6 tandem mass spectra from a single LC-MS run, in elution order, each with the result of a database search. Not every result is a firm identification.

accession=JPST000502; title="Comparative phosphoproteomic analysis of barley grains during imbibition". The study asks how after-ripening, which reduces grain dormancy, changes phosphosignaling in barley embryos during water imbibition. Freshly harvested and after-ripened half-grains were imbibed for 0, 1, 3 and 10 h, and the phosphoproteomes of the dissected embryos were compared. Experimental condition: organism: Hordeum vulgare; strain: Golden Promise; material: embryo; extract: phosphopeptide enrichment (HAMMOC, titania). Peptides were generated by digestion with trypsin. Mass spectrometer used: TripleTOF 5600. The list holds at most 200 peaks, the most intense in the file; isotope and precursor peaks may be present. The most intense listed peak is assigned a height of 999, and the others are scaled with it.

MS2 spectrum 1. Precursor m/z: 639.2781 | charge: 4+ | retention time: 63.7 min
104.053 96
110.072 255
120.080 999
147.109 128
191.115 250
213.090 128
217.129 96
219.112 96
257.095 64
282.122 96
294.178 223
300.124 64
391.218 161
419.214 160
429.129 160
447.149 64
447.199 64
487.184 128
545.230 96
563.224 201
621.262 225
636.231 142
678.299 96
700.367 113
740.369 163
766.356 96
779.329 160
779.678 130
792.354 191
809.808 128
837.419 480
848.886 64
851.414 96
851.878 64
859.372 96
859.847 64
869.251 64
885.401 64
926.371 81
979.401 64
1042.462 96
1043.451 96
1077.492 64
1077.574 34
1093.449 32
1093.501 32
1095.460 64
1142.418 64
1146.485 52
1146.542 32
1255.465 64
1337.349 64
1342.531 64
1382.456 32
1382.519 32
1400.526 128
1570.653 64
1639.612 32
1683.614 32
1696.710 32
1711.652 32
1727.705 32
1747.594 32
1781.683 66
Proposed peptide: FAEDC(+57.02)DDHDRVEEVPDSFPFK, probability 0.90
Modified residues: carbamidomethylation on C5 | Error: +3.1 ppm | Residues the ladder does not order: F1-A2, E3-D7, H8-E13, D16-P19, F20-K21
Annotation: y2 +FK (294.178); y6 (740.369); y7 +P (837.419); y7²⁺ (419.214); y14²⁺ (851.414); y19³⁺ (779.329); b2 +FA (219.112); b13²⁺ (809.808); y18-NH3²⁺ (1095.460); b11-H2O (1342.531); a2 (191.115); H immonium (110.072); F immonium (120.080)

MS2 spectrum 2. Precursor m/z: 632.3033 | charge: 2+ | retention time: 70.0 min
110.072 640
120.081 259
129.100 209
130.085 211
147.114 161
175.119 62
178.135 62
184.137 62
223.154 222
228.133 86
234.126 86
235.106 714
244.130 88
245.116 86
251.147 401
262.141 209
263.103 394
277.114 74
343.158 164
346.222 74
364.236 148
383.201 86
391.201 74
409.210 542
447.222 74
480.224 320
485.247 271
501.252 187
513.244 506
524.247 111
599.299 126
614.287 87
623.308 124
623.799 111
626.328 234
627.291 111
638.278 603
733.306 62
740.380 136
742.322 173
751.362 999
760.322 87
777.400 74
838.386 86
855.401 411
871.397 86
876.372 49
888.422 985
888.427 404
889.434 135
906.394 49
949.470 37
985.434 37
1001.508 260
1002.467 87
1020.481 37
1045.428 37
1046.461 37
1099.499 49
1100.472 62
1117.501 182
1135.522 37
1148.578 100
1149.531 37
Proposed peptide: DFLHINDFDK, probability 0.99
Modified residues: none | Error: -0.9 ppm | Residues the ladder does not order: none
Annotation: y1 +K (147.114); y2 +D (262.141); y3 +F (409.210); y5 +ND (638.278); y6 +I (751.362); y7 +H (888.422); y8 +L (1001.508); y8²⁺ (501.252); y9 +F (1148.578); b2 +DF (263.103); b4 +LH (513.244); b5 +I (626.328); b6 +N (740.380); b7 +D (855.401); b8 +F (1002.467); b9 +D (1117.501); y1-NH3 (130.085); y2-H2O (244.130); y2-NH3 (245.116); y3-H2O (391.201); y7-NH3 (871.397); b7-NH3 (838.386); b8-NH3 (985.434); b9-H2O (1099.499); b9-NH3 (1100.472); a2 (235.106); parent-H2O²⁺ (623.308); parent-NH3²⁺ (623.799); int IN (228.133); int LHI (364.236); int HIND (480.224); H immonium (110.072); F immonium (120.081)

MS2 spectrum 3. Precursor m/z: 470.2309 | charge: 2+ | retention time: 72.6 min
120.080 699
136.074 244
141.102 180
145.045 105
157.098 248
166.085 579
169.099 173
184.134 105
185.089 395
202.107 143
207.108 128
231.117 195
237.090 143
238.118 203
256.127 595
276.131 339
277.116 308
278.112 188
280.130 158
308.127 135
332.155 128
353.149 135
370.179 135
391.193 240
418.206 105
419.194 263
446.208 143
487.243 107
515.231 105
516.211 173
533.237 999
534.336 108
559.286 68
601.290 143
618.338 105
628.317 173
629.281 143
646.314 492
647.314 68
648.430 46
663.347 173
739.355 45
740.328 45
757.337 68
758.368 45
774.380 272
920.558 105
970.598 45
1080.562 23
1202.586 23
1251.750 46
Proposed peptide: SPAYNIQF, probability 0.99
Modified residues: none | Error: -2.7 ppm | Residues the ladder does not order: S1-P2
Annotation: y1 +F (166.085); b2 +SP (185.089); b3 +A (256.127); b4 +Y (419.194); b5 +N (533.237); b6 +I (646.314); b7 +Q (774.380); y2-H2O (276.131); y2-NH3 (277.116); b3-H2O (238.118); b5-H2O (515.231); b5-NH3 (516.211); b6-H2O (628.317); b6-NH3 (629.281); b7-NH3 (757.337); a2 (157.098); a4 (391.193); int YN (278.112); int PAYNI (559.286); F immonium (120.080); Y immonium (136.074); b6 isotope (647.314)

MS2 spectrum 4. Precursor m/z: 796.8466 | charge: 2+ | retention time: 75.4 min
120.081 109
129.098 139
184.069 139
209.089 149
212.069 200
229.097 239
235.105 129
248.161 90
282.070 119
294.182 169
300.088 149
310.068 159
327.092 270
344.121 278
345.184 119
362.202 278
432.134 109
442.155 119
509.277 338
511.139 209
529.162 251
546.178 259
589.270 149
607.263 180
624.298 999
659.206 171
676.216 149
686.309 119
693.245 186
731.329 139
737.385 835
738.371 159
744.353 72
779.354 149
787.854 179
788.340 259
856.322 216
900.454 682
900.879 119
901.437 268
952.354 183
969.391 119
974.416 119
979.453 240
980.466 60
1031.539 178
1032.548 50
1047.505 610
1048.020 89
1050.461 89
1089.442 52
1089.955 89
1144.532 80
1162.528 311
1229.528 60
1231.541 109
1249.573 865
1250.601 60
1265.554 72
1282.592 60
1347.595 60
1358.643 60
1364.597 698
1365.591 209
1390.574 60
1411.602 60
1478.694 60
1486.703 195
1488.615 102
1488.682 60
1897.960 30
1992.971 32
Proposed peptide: NNDSDFYLDFNTK, probability 0.99
Modified residues: none | Error: -0.3 ppm | Residues the ladder does not order: T12-K13
Annotation: y2 +TK (248.161); y3 +N (362.202); y4 +F (509.277); y5 +D (624.298); y6 +L (737.385); y7 +Y (900.454); y8 +F (1047.505); y9 +D (1162.528); y10 +S (1249.573); y11 +D (1364.597); b2 +NN (229.097); b3 +D (344.121); b5 +SD (546.178); b6 +F (693.245); b7 +Y (856.322); b8 +L (969.391); y3-NH3 (345.184); y5-NH3 (607.263); y9-H2O (1144.532); y10-H2O (1231.541); y11-NH3 (1347.595); b2-NH3 (212.069); b3-NH3 (327.092); b5-NH3 (529.162); b6-NH3 (676.216); b8-NH3 (952.354); parent-H2O²⁺ (787.854); parent-NH3²⁺ (788.340); int NDSD (432.134); F immonium (120.081); y11 isotope (1365.591)

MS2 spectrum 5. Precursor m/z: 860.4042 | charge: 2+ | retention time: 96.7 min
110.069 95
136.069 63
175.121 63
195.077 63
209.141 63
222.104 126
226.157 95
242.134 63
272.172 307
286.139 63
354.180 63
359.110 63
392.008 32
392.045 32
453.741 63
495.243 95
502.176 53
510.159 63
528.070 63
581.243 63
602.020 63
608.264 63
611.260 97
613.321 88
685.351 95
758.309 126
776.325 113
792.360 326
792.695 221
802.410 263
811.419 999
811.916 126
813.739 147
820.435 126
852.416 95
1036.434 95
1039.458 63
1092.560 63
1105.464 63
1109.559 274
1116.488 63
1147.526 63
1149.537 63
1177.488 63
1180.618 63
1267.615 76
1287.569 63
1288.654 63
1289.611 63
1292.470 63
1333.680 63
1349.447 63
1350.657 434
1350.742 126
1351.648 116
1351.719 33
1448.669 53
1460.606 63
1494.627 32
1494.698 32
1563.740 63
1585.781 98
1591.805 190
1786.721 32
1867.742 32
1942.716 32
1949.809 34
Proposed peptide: RVEVEAPAAADAST(+79.97)PR, probability 0.85
Modified residues: phosphorylation on T14 | Error: -2.9 ppm | Residues the ladder does not order: R1-E5, P7-D11
Annotation: y1 +R (175.121); y2 +P (272.172); y5 +AST(+79.97) (611.260); y10 (1036.434); b5 (613.321); b11 (1109.559); b12 +A (1180.618); b13 +S (1267.615); b14 +T(+79.97) (1448.669); b9-NH3²⁺ (453.741); b14-H3PO4 (1350.657); parent-H3PO4²⁺ (811.419); parent-H3PO4²⁺ isotope (811.916)

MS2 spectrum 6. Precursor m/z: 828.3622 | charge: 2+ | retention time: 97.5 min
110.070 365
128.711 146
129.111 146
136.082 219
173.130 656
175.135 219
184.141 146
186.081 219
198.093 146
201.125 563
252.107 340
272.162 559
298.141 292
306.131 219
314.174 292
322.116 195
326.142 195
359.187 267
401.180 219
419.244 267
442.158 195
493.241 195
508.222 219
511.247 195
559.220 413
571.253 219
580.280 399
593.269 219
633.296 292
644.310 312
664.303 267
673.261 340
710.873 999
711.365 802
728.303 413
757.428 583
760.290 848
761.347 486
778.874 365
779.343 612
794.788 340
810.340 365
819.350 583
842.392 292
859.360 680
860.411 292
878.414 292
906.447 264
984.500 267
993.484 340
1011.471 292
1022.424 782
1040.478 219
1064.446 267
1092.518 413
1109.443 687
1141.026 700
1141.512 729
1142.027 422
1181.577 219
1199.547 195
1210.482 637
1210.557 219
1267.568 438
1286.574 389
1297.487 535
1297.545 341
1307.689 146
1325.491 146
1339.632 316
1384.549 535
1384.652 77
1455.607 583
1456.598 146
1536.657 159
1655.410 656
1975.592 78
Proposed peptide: SIASSTSYVSNSSS(+79.97)AK, probability 0.60; alternatively SIASSTSYVSNSS(+79.97)SAK, probability 0.30; alternatively SIASSTSYVSNS(+79.97)SSAK, probability 0.10
Annotation (first sequence): y5 (559.220); y6 +N (673.261); y7 +S (760.290); y8 +V (859.360); y9 +Y (1022.424); y10 +S (1109.443); y11 +T (1210.482); y12 +S (1297.545); y13 +S (1384.549); y14 +A (1455.607); y14²⁺ (728.303); b2 +SI (201.125); b3 +A (272.162); b4 +S (359.187); y10-H3PO4 (1011.471); y12-H3PO4 (1199.547); y13-H3PO4 (1286.574); b8-H2O (779.343); b9-H2O (878.414); a2 (173.130); parent-H2O²⁺ (819.350); y14 isotope (1456.598)